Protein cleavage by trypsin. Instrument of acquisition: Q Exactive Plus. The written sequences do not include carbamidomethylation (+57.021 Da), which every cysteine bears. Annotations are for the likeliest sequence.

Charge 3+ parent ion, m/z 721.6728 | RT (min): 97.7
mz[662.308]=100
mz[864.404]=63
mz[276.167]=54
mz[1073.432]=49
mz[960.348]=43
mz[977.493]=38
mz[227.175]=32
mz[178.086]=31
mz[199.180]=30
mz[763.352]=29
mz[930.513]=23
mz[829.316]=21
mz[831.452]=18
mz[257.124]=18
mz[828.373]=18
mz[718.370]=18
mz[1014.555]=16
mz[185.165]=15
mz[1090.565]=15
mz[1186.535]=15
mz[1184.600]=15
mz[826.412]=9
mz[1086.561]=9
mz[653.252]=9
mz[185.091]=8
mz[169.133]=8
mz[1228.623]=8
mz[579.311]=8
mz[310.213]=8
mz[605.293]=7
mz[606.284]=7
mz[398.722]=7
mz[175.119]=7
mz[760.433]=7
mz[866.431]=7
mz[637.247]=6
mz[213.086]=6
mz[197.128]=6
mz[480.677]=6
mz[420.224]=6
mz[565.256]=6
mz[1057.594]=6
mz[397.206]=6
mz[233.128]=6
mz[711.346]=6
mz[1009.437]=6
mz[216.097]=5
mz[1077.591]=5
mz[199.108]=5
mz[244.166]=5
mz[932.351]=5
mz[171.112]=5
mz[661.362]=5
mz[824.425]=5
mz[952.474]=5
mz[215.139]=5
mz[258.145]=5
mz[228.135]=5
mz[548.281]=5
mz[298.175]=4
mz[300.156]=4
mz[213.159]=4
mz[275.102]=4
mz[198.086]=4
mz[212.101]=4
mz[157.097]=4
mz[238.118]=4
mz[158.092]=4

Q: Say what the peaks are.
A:
y_1 +R: 175.119
y_2 +T: 276.167
y_5 +SSD: 565.256
y_6 +P: 662.308
y_7 +T: 763.352
y_8 +T: 864.404
y_9 +L: 977.493
y_10 +I: 1090.565
b_7: 829.316
b_8 +M: 960.348
b_8(2+): 480.677
b_9 +L: 1073.432
b_10 +I: 1186.535
y_1-17: 158.092
b_9-64: 1009.437
a_8: 932.351
int. PS-28: 157.097
int. TP-28: 171.112
int. PS: 185.091
int. LT-18: 197.128
int. TN-18: 198.086
int. TP: 199.108
int. LI-28: 199.180
int. LT: 215.139
int. TN: 216.097
int. LI: 227.175
int. TTP: 300.156

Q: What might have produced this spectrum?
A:
#1 AEHM(+15.99)ETNMLILTTPSSDTR, 98%

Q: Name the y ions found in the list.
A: y1, y2, y5, y6, y7, y8, y9 and y10.